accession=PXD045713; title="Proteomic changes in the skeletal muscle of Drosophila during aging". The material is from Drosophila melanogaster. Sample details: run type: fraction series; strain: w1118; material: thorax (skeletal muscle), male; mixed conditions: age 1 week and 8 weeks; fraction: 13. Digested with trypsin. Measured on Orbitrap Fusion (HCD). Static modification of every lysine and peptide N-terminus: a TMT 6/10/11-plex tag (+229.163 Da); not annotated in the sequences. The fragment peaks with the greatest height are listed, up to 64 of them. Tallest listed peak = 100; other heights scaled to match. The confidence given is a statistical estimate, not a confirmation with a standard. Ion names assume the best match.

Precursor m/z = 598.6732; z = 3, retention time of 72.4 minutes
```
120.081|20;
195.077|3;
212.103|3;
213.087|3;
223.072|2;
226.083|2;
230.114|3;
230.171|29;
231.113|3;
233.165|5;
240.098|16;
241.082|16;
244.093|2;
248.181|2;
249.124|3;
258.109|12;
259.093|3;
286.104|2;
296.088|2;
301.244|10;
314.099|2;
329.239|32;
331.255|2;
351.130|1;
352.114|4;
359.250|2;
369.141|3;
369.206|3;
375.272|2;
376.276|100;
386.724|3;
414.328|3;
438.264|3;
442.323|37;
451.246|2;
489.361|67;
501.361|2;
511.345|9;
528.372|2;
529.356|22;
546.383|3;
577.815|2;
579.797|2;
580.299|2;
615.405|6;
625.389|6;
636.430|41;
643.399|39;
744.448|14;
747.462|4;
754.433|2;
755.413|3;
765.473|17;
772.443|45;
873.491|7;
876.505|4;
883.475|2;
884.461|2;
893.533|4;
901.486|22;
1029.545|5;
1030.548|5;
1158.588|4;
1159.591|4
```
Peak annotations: imm. F 120.08; int. NE-H2O 226.08; int. EQ-CO 230.11; whole tag 230.17; int. EQ-H2O 240.10; int. EE-H2O 241.08; int. NE 244.09; int. EQ 258.11; int. EE 259.09; a1 301.24; b1 329.24; y1-NH3 359.25; y1 376.28; a2 414.33; y5-H2O++ 438.26; b2 442.32; y2 489.36; a3 501.36; b3-H2O 511.35; b3 529.36; a4 615.41; b4-H2O 625.39; y3 636.43; b4 643.40; a5 744.45; y4-H2O 747.46; b5-H2O 754.43; b5-NH3 755.41; y4 765.47; b5 772.44; a6 873.49; y5-NH3 876.51; b6-H2O 883.48; b6-NH3 884.46; y5 893.53; b6 901.49; b7 1029.55; b7 iso1 1030.55; b8 1158.59; b8 iso1 1159.59
Possible peptides: {"VLSNEEQEFIK": "99%"}
Modified residues: only the fixed ones
Molecular formula: C75[13C]8H134N16[15N]2O25
Monoisotopic mass: 1792.9977 Da
Precursor error: +0.1 ppm
Share of listed intensity explained: 91%
Bonds covered: 10 of 10
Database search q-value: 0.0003
From protein: NADH dehydrogenase [ubiquinone] 1 beta subcomplex subunit 4 (ND-B15, Q6IDF5)
Position in protein: 2-12
Stretches of unproven order: none